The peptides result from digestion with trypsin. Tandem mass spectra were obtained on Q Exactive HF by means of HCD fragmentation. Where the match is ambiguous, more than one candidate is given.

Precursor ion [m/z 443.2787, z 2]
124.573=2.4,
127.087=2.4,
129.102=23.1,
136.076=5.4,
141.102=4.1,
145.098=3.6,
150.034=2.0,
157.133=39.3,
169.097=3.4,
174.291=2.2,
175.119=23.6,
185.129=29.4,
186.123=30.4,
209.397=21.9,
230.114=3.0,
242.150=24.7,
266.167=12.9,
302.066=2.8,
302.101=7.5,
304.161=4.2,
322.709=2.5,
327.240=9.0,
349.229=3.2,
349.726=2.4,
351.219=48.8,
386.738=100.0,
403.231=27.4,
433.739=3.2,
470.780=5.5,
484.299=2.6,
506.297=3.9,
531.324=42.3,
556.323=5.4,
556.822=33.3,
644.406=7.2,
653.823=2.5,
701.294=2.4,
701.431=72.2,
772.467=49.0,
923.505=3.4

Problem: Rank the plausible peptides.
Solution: IAGLKVER
Confidence: confident, 99%

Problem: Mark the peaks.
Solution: 175.12 y1, 304.16 y2, 403.23 y3, 531.32 y4, 266.17 y4(2+), 644.41 y5, 322.71 y5(2+), 701.43 y6, 351.22 y6(2+), 772.47 y7, 386.74 y7(2+), 185.13 b2, 242.15 b3, 157.13 a2

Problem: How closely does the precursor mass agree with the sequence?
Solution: Since the calculated m/z is 443.2795, the error works out to -1.7 ppm.

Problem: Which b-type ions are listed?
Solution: b2 and b3.